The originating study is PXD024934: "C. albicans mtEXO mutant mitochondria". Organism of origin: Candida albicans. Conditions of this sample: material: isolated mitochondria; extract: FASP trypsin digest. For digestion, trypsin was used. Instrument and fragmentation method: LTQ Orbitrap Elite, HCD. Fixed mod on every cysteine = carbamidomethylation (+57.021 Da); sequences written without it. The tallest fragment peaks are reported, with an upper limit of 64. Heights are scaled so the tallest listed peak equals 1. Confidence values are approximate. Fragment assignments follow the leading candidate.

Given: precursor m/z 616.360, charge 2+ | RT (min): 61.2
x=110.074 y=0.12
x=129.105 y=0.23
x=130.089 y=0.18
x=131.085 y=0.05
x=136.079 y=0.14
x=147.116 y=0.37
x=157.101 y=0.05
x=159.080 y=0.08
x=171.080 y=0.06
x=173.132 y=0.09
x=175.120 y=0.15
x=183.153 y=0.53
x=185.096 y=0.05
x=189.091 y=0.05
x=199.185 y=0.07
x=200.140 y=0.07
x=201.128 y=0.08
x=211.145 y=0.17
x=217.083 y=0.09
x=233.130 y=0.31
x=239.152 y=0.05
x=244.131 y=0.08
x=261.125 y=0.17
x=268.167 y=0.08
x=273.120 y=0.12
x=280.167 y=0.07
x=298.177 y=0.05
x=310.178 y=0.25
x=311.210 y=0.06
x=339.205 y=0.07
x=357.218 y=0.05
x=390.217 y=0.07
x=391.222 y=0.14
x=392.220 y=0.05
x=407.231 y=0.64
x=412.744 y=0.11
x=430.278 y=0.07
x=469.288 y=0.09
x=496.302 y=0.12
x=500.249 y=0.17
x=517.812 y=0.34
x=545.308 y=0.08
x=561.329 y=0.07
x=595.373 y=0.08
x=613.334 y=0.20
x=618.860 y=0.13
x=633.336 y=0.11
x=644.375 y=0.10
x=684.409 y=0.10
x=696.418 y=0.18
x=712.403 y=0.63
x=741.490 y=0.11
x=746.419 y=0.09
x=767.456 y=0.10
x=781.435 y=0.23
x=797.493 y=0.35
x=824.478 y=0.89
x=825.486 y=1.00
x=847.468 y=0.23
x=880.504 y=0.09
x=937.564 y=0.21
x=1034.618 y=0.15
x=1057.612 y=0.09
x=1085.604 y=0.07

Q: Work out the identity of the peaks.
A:
147.116  y1
310.178  y2
407.231  y3
500.249  b4
613.334  b5
712.403  b6
825.486  b7
1085.604  b9
130.089  y1-NH3
239.152  b2-NH3
684.409  a6
797.493  a7
1057.612  a9

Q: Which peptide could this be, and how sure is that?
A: VREDLVIPYK
Estimated probability: 0.99
Other contenders: nothing close

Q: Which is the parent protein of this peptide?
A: Uncharacterized protein (CAALFM_C601210WA, A0A1D8PPK2), residues 5 to 14.

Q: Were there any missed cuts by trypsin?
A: 1, on the C-terminal side of R2.

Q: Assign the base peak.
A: m/z 825.486 is identified as b7, representing the first 7 residues (VREDLVI), charge 1+.

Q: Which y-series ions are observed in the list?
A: y1, y2 and y3.